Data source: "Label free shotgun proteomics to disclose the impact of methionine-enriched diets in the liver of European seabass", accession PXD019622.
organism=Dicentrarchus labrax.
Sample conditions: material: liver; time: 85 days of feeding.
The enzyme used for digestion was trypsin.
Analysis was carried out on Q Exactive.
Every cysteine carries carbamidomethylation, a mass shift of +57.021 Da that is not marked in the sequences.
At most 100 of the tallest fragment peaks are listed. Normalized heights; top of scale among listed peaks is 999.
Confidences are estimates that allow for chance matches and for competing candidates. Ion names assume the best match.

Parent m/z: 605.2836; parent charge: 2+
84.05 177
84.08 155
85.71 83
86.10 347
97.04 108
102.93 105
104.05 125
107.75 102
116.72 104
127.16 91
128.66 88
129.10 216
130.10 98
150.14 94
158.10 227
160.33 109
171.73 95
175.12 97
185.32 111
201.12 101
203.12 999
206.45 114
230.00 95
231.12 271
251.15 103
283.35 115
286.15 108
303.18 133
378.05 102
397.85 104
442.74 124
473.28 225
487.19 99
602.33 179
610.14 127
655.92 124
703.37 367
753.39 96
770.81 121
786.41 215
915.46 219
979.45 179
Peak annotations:
175.12: y1
303.18: y2
473.28: y4
602.33: y5
703.37: y6
979.45: y8
231.12: b2
286.15: y2-NH3
786.41: y7-CH4SO
915.46: y8-CH4SO
203.12: a2
84.05: immonium E-H2O
104.05: immonium M
Peptide: MVEM(+15.99)TEAVQR, probability 99%
Formula: C48H84N14O18S2; Theoretical neutral mass: 1208.5529 Da; Mass error: -0.2 ppm; Bonds covered: 6 of 9; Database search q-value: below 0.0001; Source protein: Diphosphomevalonate decarboxylase (mvda, A0A8P4KAE7); Protein's organism: Dicentrarchus labrax; Precursor neutral mass: 1208.553 Da